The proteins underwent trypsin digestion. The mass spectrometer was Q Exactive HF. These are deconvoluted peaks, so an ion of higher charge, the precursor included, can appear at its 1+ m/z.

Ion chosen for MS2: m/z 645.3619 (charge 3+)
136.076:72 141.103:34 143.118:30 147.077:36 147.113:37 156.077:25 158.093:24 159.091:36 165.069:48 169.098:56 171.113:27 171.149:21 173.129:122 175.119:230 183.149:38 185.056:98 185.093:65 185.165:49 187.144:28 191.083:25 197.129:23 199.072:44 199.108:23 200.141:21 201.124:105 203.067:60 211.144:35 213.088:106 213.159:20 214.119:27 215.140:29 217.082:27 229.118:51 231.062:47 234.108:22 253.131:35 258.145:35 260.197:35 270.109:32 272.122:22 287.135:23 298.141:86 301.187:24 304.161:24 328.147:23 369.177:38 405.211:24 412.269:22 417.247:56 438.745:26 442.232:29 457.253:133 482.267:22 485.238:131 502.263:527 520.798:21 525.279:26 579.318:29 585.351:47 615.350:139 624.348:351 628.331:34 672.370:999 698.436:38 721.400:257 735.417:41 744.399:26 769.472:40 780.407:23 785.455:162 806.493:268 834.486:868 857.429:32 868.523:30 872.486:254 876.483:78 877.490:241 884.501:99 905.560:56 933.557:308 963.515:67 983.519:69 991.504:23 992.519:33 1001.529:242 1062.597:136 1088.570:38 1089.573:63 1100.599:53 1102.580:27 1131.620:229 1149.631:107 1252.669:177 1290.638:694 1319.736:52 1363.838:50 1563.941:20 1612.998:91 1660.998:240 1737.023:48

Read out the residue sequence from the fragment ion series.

With m/z 645.3619 and charge 3+, the precursor has a neutral mass of 1933.064 Da.

Take water plus a proton (19.018) as the start and read the y series from the C-terminus:
y1 175.119: +156.101 = R
y2 304.161: +129.042 = E
y3 405.211: +101.050 = T
y4 502.263: +97.052 = P
y5 615.350: +113.087 = L/I
y6 672.370: +57.020 = G
y7 785.455: +113.085 = L/I
y8 872.486: +87.031 = S
y9 1001.529: +129.043 = E
y10 1100.599: +99.070 = V
From: last y ion; to: whole peptide (MH+); difference: 833.47 = residues not identified by this step

From a start of one proton (1.007), the b ions read from the N-terminal end:
b(n) 412.269: +411.262 = residues not identified by this step
b(n) 624.348: +212.079 = a gap that could be D + P
b(n) 721.400: +97.052 = P
b(n) 834.486: +113.086 = L/I
b(n) 933.557: +99.071 = V
b(n) 1062.597: +129.040 = E
b(n) 1149.631: +87.034 = S
b(n) 1319.736: +170.105 = a gap that could be A + V, or G + L/I

These singly charged ions give only part of the sequence: <411.262><212.079>PLVESLGLPTER. Any L could be I.

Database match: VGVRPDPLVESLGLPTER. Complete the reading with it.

VGVR accounts for the 411.262 gap (calc. 411.259).
PD accounts for the 212.079 gap (calc. 212.080).
Whole peptide: calculated 1933.063 Da, measured 1933.064.

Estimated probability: 99%
Ion assignments: int LG-CO 143.118 | y1-NH3 158.093 | int LG 171.113 | int SL-CO 173.129 | y1 175.119 | int PL-CO 183.149 | int PD-CO 185.093 | int LV-CO 185.165 | int ES-H2O 199.072 | int PT 199.108 | int SL 201.124 | int PL 211.144 | int PD 213.088 | int LV 213.159 | int ES 217.082 | int VE 229.118 | int SLG 258.145 | y2-NH3 287.135 | y2 304.161 | y3 405.211 | b4 412.269 | y4-NH3 485.238 | y4 502.263 | y5 615.350 | b6 624.348 | y6 672.370 | b7 721.400 | y7 785.455 | a8 806.493 | b8 834.486 | y8 872.486 | a9 905.560 | b9 933.557 | y9-H2O 983.519 | y9 1001.529 | b10 1062.597 | y10 1100.599 | b11-H2O 1131.620 | b11 1149.631 | b13 1319.736